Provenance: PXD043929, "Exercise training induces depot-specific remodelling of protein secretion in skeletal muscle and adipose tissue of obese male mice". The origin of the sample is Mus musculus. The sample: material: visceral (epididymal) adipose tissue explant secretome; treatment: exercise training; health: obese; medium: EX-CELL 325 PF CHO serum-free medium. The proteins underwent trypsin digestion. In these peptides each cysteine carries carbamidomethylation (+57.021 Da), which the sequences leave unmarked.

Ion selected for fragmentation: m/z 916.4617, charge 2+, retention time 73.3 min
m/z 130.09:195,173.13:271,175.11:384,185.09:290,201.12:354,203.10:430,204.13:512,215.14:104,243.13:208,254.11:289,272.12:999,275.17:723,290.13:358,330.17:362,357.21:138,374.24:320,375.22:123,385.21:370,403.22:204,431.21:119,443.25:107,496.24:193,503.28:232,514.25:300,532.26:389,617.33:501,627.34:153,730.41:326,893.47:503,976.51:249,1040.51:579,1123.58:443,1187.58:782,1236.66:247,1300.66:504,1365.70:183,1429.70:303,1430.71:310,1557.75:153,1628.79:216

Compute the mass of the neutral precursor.
The value is 1830.909 Da, the product of (m/z − 1.00728) and 2.

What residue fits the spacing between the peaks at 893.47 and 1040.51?
Delta = 147.04; match: methionine (M) with oxidation (residue mass 147.04).

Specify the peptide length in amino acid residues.
Peptide length = 16 residues.

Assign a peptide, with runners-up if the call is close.
TTSLELFM[Oxidation]YLNEVAGK
How sure: almost certain, 99%
Competing matches: none close

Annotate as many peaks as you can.
130.09,y1-NH3
173.13,int. SL-CO
175.11,a2
185.09,b2-H2O
201.12,int. SL
203.10,b2
204.13,y2
215.14,int. LE-CO
243.13,int. LE
272.12,b3-H2O
275.17,y3
290.13,b3
330.17,int. SLE
357.21,y4-NH3
374.24,y4
385.21,b4-H2O
403.22,b4
431.21,int. TSLE
443.25,int. SLEL
503.28,y5
514.25,b5-H2O
532.26,b5
617.33,y6
627.34,b6-H2O
730.41,y7
893.47,y8
976.51,y9-CH4SO
1040.51,y9
1123.58,y10-CH4SO
1187.58,y10
1236.66,y11-CH4SO
1300.66,y11
1365.70,y12-CH4SO
1429.70,y12
1430.71,y12 M+1
1557.75,b13
1628.79,b14

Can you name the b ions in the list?
b2, b3, b4, b5, b13 and b14.

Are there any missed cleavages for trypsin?
It has none.